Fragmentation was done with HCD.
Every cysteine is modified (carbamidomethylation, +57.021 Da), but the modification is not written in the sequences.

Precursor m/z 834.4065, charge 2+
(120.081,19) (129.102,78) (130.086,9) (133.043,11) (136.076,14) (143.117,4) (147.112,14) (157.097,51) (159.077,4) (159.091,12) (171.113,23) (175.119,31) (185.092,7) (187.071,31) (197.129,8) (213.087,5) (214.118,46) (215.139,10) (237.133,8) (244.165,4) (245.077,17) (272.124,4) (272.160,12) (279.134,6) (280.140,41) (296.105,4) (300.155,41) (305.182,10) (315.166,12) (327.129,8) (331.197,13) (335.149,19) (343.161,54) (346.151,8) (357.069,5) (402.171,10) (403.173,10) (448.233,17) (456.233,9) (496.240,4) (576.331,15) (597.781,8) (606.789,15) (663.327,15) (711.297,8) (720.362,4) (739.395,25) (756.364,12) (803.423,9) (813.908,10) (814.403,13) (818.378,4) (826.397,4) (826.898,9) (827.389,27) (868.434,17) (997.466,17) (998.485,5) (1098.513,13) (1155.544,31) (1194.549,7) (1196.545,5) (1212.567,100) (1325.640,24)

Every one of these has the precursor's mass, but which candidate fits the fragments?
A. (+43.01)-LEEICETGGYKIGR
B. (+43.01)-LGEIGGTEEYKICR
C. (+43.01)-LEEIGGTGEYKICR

Answer: B

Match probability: 0.99
Interpreted peaks: 129.102 a1 | 133.043 imm. C(cam) | 136.076 imm. Y | 143.117 int IG-CO | 157.097 b1 | 159.077 int GT | 171.113 int IG | 175.119 y1 | 187.071 int GE | 214.118 b2 | 300.155 int GEI | 315.166 a3 | 335.149 y2 | 343.161 b3 | 448.233 y3 | 576.331 y4 | 597.781 y10-H2O²⁺ | 606.789 y10²⁺ | 663.327 y11²⁺ | 739.395 y5 | 756.364 y13²⁺ | 868.434 y6 | 997.466 y7 | 1098.513 y8 | 1155.544 y9 | 1194.549 y10-H2O | 1212.567 y10 | 1325.640 y11